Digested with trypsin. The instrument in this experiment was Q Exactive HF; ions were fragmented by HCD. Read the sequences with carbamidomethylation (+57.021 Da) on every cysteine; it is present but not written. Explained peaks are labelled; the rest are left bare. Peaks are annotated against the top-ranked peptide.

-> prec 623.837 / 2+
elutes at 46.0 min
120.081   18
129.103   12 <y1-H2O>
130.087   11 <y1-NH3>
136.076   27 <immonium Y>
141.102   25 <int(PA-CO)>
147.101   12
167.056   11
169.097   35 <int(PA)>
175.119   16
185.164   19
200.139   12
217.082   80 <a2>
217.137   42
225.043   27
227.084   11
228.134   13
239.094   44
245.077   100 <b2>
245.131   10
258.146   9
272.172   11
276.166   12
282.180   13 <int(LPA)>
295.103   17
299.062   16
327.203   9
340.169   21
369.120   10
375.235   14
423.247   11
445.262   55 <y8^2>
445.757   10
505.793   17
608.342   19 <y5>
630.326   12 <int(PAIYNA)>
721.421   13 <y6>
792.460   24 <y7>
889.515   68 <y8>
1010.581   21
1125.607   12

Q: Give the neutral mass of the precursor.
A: First m/z − 1.00728, then × 2: 1245.659 Da.

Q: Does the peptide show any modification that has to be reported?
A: No, none.

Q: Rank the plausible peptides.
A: DELPAIYNALK
Match confidence: 99%

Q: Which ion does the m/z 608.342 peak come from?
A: m/z 608.342 corresponds to y5, i.e. the last 5 residues (YNALK), charge 1+.

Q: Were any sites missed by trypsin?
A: Zero missed sites.

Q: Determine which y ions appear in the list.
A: y5, y6, y7 and y8.